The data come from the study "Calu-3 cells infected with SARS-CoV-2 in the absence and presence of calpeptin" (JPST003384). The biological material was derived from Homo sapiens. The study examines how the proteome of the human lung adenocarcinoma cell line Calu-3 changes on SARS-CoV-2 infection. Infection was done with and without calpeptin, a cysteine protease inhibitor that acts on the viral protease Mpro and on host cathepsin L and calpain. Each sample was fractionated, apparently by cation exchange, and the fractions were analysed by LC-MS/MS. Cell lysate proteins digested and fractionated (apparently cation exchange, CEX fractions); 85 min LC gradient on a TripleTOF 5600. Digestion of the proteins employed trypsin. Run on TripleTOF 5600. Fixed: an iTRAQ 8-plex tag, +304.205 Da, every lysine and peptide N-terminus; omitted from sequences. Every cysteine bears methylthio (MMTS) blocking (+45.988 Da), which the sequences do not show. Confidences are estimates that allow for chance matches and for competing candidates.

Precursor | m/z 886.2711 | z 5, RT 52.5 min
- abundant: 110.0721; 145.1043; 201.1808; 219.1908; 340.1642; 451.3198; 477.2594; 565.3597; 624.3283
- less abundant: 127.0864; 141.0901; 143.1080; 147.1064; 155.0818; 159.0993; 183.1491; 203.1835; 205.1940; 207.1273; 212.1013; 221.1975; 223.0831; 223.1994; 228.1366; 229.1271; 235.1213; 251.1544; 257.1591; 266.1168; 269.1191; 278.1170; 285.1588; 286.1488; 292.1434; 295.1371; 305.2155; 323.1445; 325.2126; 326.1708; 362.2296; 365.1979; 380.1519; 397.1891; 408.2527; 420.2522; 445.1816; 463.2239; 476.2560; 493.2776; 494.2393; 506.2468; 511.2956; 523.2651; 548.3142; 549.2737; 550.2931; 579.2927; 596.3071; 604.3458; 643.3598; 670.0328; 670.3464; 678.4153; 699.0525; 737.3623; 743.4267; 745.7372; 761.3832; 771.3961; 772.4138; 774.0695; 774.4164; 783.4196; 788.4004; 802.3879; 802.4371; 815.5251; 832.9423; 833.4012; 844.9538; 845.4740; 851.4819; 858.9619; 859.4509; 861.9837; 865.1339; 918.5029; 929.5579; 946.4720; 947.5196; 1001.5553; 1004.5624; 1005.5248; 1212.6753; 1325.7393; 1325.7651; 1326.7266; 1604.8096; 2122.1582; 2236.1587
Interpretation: GDFFPPERPQQLPHGLGGIGMGLGPGGQPIDANHLNK (strong)
PTMs: only the fixed ones | Molecular formula: C184[13C]14H308N56[15N]2O55S | Calculated monoisotopic mass: 4426.3218 Da | Error: -0.6 ppm | Source protein: Heterogeneous nuclear ribonucleoprotein M (HNRNPM, P52272) | Residues: 286-322 | Species: Homo sapiens | Order taken from the database: P5-L12, P13-G18, M21-G24, P25-Q28, P29-A32, H34-L35
Ion assignments: immonium H at 110.07, int(GPG) at 212.10, int(ANH) at 323.14, int(PID) at 326.17, b1 at 362.23, y4^2 at 408.25, y1 at 451.32, b2 at 477.26, int(PGGQPI) at 550.29, y2 at 565.36, b3 at 624.33, b18^3 at 745.74, b4 at 771.40, b19^3 at 783.42, b20^3 at 802.44, y13^2 at 832.94, b12^2 at 858.96, y5 at 929.56, y9 at 1325.74